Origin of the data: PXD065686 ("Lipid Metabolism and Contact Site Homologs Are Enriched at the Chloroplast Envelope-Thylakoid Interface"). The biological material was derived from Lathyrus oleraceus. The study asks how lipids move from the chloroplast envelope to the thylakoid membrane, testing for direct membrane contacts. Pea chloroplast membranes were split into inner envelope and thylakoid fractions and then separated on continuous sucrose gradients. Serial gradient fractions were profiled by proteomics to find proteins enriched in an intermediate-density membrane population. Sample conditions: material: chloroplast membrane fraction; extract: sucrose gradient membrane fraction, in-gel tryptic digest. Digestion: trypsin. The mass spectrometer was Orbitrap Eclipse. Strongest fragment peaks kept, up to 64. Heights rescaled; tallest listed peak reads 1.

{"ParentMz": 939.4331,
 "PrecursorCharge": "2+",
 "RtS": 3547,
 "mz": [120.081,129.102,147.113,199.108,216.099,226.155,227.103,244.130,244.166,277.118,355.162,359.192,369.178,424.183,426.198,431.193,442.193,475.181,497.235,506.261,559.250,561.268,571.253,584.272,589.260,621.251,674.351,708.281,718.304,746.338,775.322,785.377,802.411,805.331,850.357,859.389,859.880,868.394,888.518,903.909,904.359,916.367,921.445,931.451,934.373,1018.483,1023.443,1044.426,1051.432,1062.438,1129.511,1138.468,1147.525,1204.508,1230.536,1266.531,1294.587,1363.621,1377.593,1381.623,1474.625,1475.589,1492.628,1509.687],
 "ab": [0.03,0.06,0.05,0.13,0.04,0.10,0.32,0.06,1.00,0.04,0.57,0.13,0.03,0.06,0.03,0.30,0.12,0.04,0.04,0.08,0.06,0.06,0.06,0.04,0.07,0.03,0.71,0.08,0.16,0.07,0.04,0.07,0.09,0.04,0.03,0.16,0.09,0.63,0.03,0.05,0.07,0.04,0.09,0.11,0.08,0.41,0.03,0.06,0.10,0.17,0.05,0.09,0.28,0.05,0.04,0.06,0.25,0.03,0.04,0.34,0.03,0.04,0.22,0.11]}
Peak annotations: y2 = 244.166; y6 = 674.351; y15++ = 868.394; int PEQ = 355.162; y9 = 1018.483; y12 = 1381.623; int PE = 227.103; int PAFD = 431.193; y10 = 1147.525; y11 = 1294.587; int PEQSFE = 718.304; y15-H2O++ = 859.389; int PE-CO = 199.108; y3 = 359.192; int PEQS = 442.193; y8 = 931.451; y13 = 1509.687; y2-H2O = 226.155; y7 = 802.411; y15-NH3++ = 859.880; y4 = 506.261; y7-NH3 = 785.377; int PEQSF = 589.260; y13-H2O++ = 746.338; y1-H2O = 129.102; y1 = 147.113; b11 = 1204.508; y10-H2O = 1129.511; y16++ = 903.909; b6 = 584.272; b5 = 497.235; int QS = 216.099; int FE = 277.118; imm(F) = 120.081; y12-H2O = 1363.621; int APEQ = 426.198; b4 = 369.178
Leading candidate: AAPEQSFESEQPAFDPK
ID confidence: confident
Mass error: +2.0 ppm
Share of listed intensity explained: 80%
Bond coverage: 14 of 16
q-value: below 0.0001
Source protein: Hypoxanthine-guanine phosphoribosyltransferase (KIW84_040450, A0A9D4X5A5)
Protein positions: 86-102
Observed mass: 1876.852 Da